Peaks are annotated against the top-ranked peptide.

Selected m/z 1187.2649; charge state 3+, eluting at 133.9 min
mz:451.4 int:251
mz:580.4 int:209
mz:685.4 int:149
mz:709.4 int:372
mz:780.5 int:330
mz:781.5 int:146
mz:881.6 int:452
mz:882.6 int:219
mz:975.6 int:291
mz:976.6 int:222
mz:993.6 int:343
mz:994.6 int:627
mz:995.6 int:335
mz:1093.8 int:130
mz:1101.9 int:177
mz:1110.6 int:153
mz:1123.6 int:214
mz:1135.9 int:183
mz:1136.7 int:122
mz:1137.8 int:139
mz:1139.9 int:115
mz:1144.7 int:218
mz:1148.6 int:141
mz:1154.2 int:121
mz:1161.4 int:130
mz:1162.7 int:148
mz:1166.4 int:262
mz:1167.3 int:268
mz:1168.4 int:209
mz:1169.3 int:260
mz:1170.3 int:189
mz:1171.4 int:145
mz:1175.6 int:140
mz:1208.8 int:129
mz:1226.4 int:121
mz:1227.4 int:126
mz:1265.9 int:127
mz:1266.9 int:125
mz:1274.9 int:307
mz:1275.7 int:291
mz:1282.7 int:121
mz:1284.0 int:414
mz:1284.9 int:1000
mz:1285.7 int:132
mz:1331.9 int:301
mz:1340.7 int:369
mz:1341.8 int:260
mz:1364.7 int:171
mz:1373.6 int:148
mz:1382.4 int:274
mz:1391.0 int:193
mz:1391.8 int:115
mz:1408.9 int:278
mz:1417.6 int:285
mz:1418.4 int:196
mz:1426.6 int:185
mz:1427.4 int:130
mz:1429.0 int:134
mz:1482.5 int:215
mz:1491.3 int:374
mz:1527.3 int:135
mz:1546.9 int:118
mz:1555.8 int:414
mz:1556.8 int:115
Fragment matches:
451.4,y1
580.4,y2
709.4,y3
780.5,y4
881.6,y5
994.6,y6
1093.8,y7
993.6,b9
1391.0,b25(2+)
975.6,b9-18
1284.0,b23(2+) or y20(2+)
781.5,y4 M+1
882.6,y5 M+1
995.6,y6 M+1
Best candidate: ISHLNDLSIPVDEEDPSEDIFTVLTAEEK[TMTpro] [very likely, 90%]
Monoisotopic mass: 3558.7790 Da; Error: -1.7 ppm; Matched intensity: 29%; Bonds covered: 8 of 28; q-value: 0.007; From protein: Pseudouridylate synthase 7 homolog (PUS7, Q96PZ0); Observed mass: 3558.773 Da; Order not shown by the fragments: I1-I9, P10-T22

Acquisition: The sample originates from Homo sapiens. Conditions of this sample: strain: HEK293T; material: cultured cells; extract: AHA-labelled newly synthesized proteins, streptavidin enrichment. The digesting enzyme was trypsin. The fragmentation method was CID, and the measurements were made on Orbitrap Fusion Lumos. Fragment tolerance: 0.5 m/z.